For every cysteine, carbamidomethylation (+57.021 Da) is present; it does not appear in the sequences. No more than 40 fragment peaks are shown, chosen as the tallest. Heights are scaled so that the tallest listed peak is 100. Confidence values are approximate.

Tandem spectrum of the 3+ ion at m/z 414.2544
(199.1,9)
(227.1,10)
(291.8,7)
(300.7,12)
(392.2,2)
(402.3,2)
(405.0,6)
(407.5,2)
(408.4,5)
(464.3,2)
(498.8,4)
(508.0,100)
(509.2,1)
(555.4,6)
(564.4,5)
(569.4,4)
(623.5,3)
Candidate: LLSVIDEKPVK
Confidence in the match: 90%
Elemental formula: C57H101N13O17; Calculated monoisotopic mass: 1239.7438 Da; Mass error: -2.0 ppm; Share of listed intensity explained: 87%; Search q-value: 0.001; Measured neutral mass: 1239.741 Da
Assigned peaks:
(199.1,9) <a2>
(227.1,10) <b2>
(291.8,7) <y5-H2O++>
(300.7,12) <y5++>
(392.2,2) <?>
(402.3,2) <?>
(405.0,6) <?>
(407.5,2) <?>
(408.4,5) <precursor-H2O+++>
(464.3,2) <?>
(498.8,4) <?>
(508.0,100) <y9++>
(509.2,1) <?>
(555.4,6) <y10-H2O++>
(564.4,5) <y10++>
(569.4,4) <?>
(623.5,3) <b6-H2O>

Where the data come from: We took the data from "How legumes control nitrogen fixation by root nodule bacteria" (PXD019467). Species sampled: Rhizobium johnstonii 3841. Conditions of this sample: strain: 3841; material: bacterial cells (nodule bacteroids mixed with free-living cells); mix: unlabelled pea nodule bacteroids vs 15N-labelled free-living cells (AMS with succinate). Digestion: trypsin. How were the spectra acquired? On LTQ Orbitrap, using CID. The fragment scans are low resolution (about ±0.5 m/z).